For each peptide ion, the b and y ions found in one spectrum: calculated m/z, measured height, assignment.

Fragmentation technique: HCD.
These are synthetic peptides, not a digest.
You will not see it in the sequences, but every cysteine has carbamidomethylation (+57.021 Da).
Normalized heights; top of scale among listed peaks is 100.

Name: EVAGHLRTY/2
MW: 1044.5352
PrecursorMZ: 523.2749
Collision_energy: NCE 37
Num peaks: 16
182.0812 6 y1+
229.1183 18 b2+
283.1288 5 y2+
345.1901 42 y5++
373.7008 26 y6++
382.2141 2 b7++
409.2194 25 y7++
432.7379 8 b8++
439.2299 22 y3+
458.7536 4 y8++
494.2358 2 b5+
552.3140 58 y4+
689.3729 22 y5+
746.3944 53 y6+
817.4315 100 y7+
916.4999 3 y8+

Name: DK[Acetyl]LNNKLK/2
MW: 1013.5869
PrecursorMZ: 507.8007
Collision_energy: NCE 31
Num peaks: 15
147.1128 33 y1+
260.1969 17 y2+
286.1397 78 b2+
365.2345 2 y6++
378.2060 1 b6++
388.2918 8 y3+
399.2238 16 b3+
450.2873 40 y7++
502.3347 12 y4+
513.2667 4 b4+
616.3777 56 y5+
627.3097 4 b5+
729.4617 100 y6+
755.4046 4 b6+
868.4887 17 b7+

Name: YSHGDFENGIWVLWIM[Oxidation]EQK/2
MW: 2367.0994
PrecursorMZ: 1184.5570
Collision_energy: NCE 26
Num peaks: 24
275.1714 13 y2+
388.1616 19 b3+
404.2140 8 y3+
445.1830 4 b4+
551.2494 39 y4+
560.2100 18 b5+
664.3334 30 y5+
707.2784 11 b6+
836.3210 22 b7+
850.4128 56 y6+
950.3639 16 b8+
963.4968 48 y7+
1007.3854 7 b9+
1059.5093 100 y17++
1062.5652 21 y8+
1103.0253 7 y18++
1120.4694 60 b10+
1248.6445 49 y9+
1306.5487 19 b11+
1405.6172 32 b12+
1418.7501 5 y11+
1518.7012 37 b13+
1532.7930 7 y12+
1704.7805 7 b14+

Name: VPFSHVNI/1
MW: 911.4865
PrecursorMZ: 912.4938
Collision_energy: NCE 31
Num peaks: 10
197.1284 9 b2+
344.1969 6 b3+
431.2289 9 b4+
482.2722 29 y4+
568.2878 100 b5+
569.3042 24 y5+
667.3562 74 b6+
716.3726 7 y6+
781.3992 27 b7+
813.4254 31 y7+

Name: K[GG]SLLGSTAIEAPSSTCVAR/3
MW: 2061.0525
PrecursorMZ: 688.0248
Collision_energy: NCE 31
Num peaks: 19
175.1190 5 y1+
436.7455 6 b8++
439.2134 31 y8++
474.7320 6 y9++
493.2875 3 b9++
556.3453 5 b4+
606.3028 4 y5+
613.3668 4 b5+
693.3348 10 y6+
700.3988 3 b6+
780.3669 16 y7+
801.4465 8 b7+
872.4836 37 b8+
877.4196 100 y8+
948.4567 23 y9+
985.5677 7 b9+
1077.4994 18 y10+
1114.6102 5 b10+
1185.6473 5 b11+

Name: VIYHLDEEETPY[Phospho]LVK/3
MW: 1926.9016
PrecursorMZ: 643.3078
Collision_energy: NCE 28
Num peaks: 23
147.1128 9 y1+
213.1598 12 b2+
246.1812 2 y2+
350.1775 51 y5++
359.2653 4 y3+
400.7013 24 y6++
500.2427 6 b8++
513.2820 6 b4+
564.7640 3 b9++
602.2949 6 y4+
626.3661 10 b5+
699.3477 100 y5+
741.3930 10 b6+
776.8502 3 y12++
800.3954 32 y6+
858.3818 9 y13++
870.4356 21 b7+
914.9239 4 y14++
929.4380 7 y7+
999.4782 32 b8+
1128.5208 31 b9+
1229.5685 6 b10+
1415.6342 2 y11+

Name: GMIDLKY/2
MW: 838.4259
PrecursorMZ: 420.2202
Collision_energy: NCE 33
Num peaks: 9
182.0812 17 y1+
189.0692 32 b2+
302.1533 2 b3+
310.1761 100 y2+
326.1892 4 y5++
417.1802 4 b4+
423.2602 42 y3+
538.2871 53 y4+
651.3712 32 y5+

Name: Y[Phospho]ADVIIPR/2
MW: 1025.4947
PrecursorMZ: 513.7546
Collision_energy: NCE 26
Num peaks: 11
175.1190 29 y1+
272.1717 100 y2+
315.0740 69 b2+
385.2558 82 y3+
430.1010 34 b3+
498.3398 92 y4+
529.1694 34 b4+
597.4083 35 y5+
642.2535 27 b5+
712.4352 54 y6+
783.4723 8 y7+

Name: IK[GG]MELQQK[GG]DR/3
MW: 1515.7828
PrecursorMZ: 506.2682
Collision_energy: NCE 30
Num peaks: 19
175.1190 20 y1+
266.6455 3 y3++
290.1459 37 y2+
308.6598 3 b4++
356.2292 12 b2+
365.2018 9 b5++
429.2311 3 b6++
451.2462 4 y6++
487.2697 22 b3+
532.2838 64 y3+
581.2877 9 y8++
616.3123 61 b4+
660.3423 100 y4+
702.3566 24 y9++
729.3964 38 b5+
788.4009 21 y5+
857.4550 10 b6+
901.4850 6 y6+
1030.5276 5 y7+

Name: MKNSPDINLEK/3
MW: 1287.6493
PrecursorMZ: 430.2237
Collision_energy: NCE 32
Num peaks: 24
147.1128 65 y1+
231.1125 2 b4++
260.1427 15 b2+
276.1554 54 y2+
279.6389 4 b5++
308.6869 2 y5++
337.1523 14 b6++
374.1856 15 b3+
389.2395 51 y3+
414.7267 16 y7++
461.2177 37 b4+
503.2824 100 y4+
515.2642 2 y9++
558.2704 2 b5+
579.3117 16 y10++
616.3665 48 y5+
673.2974 63 b6+
731.3934 33 y6+
786.3815 4 b7+
828.4462 14 y7+
900.4244 4 b8+
915.4782 5 y8+
1013.5084 2 b9+
1029.5211 7 y9+

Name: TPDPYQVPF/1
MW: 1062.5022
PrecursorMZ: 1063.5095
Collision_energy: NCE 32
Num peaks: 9
199.1077 11 b2+
263.1390 26 y2+
314.1347 30 b3+
362.2074 4 y3+
411.1874 8 b4+
574.2507 29 b5+
702.3093 100 b6+
750.3821 3 y6+
801.3777 71 b7+

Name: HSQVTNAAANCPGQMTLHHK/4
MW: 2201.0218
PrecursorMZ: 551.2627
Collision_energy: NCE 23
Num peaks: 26
147.1128 2 y1+
277.1401 21 b5++
284.1717 2 y2+
334.1616 10 b6++
353.1568 7 b3+
369.6801 44 b7++
405.1987 15 b8++
440.7172 2 b9++
441.5413 6 y11+++
452.2252 28 b4+
465.2203 7 y12+++
488.8994 6 y13+++
524.7715 27 y9++
553.2729 9 b5+
577.7540 5 b11++
604.7868 15 y10++
661.8082 39 y11++
667.3158 34 b6+
697.3268 100 y12++
732.8454 69 y13++
738.3529 26 b7+
768.3640 25 y14++
809.3900 8 b8+
825.3854 29 y15++
880.4272 2 b9+
1048.5356 7 y9+